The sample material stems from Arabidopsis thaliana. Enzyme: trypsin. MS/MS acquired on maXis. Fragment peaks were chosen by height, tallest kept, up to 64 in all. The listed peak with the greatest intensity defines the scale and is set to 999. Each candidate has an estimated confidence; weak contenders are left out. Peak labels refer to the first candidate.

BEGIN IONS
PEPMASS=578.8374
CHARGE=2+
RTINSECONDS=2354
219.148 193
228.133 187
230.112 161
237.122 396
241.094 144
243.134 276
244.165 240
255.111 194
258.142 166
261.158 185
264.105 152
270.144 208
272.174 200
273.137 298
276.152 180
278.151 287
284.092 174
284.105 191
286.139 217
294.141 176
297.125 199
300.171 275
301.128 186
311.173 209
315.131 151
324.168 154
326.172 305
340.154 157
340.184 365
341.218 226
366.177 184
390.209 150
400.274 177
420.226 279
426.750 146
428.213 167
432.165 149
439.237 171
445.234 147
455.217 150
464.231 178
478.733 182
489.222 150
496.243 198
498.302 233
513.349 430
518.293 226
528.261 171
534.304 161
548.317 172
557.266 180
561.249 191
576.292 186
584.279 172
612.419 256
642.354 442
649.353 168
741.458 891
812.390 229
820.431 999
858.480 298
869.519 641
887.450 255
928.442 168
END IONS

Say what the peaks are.
- 244.165: y2
- 270.144: b3-H2O
- 426.750: y7-NH3++
- 513.349: y4
- 612.419: y5
- 741.458: y6
- 869.519: y7

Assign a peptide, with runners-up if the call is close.
SSLQEVLRPK
Certainty: almost certain, 99%

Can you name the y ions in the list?
y2, y4, y5, y6 and y7.

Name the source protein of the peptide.
DUF3730 domain-containing protein (C24_LOCUS14112, A0A5S9XGP3), residues 599 to 608 (not unique: other genes encoding it, 1).

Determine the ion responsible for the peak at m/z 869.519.
The ion at m/z 869.519 is y7, corresponding to the last 7 residues (QEVLRPK), charge 1+.